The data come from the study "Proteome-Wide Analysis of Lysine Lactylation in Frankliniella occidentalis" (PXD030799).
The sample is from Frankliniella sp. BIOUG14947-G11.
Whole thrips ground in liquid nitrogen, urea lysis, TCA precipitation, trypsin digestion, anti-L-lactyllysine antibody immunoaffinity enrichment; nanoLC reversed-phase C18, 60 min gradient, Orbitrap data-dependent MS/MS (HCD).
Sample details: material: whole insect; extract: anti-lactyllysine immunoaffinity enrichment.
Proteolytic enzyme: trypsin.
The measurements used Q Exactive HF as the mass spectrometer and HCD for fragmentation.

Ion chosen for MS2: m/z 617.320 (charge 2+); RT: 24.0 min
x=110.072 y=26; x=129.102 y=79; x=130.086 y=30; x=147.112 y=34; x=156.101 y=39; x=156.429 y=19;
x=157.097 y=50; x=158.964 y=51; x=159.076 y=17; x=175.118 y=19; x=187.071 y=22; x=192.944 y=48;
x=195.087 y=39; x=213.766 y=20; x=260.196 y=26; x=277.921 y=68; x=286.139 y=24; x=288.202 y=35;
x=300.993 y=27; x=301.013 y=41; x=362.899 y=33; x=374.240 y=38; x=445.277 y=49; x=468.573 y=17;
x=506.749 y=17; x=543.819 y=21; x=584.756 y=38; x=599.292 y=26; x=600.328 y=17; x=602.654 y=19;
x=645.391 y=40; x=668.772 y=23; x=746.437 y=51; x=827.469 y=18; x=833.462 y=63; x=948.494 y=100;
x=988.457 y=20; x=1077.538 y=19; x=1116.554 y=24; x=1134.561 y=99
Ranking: {"VGEDSTK(+72.02)ANLK": "90%"}
Modifications: lactylation on K7
Share of listed intensity explained: 53%
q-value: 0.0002
Fragment assignments:
| m/z | ion |
|---|---|
| 129.102 | a2 |
| 130.086 | y1-NH3 |
| 147.112 | y1 |
| 157.097 | b2 |
| 159.076 | internal GE-CO |
| 187.071 | internal GE |
| 260.196 | y2 |
| 286.139 | b3 |
| 374.240 | y3 |
| 445.277 | y4 |
| 645.391 | y5 |
| 746.437 | y6 |
| 833.462 | y7 |
| 948.494 | y8 |
| 1077.538 | y9 |
| 1116.554 | y10-H2O |
| 1134.561 | y10 |